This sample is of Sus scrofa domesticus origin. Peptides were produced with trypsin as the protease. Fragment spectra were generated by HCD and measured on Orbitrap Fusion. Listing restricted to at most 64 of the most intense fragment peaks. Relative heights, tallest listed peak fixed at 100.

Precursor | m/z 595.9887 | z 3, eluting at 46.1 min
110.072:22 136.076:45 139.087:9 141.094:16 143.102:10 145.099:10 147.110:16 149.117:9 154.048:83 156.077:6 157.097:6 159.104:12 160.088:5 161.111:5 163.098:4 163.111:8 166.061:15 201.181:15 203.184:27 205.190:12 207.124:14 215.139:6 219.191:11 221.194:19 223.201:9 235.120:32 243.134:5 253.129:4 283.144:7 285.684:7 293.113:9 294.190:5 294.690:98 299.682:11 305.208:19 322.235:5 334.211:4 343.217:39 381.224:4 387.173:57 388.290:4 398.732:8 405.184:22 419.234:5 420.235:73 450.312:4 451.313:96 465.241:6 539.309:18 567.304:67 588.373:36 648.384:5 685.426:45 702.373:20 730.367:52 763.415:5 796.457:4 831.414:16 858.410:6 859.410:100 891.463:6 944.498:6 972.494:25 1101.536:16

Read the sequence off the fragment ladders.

With a charge of 3+, the precursor at m/z 595.9887 amounts to 1784.944 Da as a neutral molecule.

Start at 19.018 (water plus a proton) and follow the y series from the C-terminus:
y1 451.313: +432.295 = K(+304.21)
y2 588.373: +137.060 = H
y3 685.426: +97.053 = P
Whole peptide (MH+) minus the last y ion: 1100.53 = an open gap

Beginning at a proton (1.007), read the b ions from the N-terminus:
b1 420.235: +419.228 = D with the terminal +304.21
b2 567.304: +147.069 = F
b3 730.367: +163.063 = Y
b4 859.410: +129.043 = E
b5 972.494: +113.084 = L/I
b6 1101.536: +129.042 = E
Step from the last b ion to MH+ less water: 666.40 = an open gap

The peptide (itraq8)-DFYELEPHK(itraq8) is the match, with a theoretical mass of 1784.956 Da. Telling L from I takes more than these masses.

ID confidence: almost certain, 99%
Ions assigned:
451.31 → y1
588.37 → y2
294.69 → y2^2
685.43 → y3
343.22 → y3^2
420.24 → b1
567.30 → b2
730.37 → b3
859.41 → b4
972.49 → b5
1101.54 → b6
796.46 → y4-H2O
398.73 → y4-H2O^2
539.31 → a2
702.37 → a3
831.41 → a4
944.50 → a5
207.12 → internal PH-CO
215.14 → internal EL-CO
235.12 → internal PH
243.13 → internal EL
293.11 → internal YE
110.07 → H immonium
136.08 → Y immonium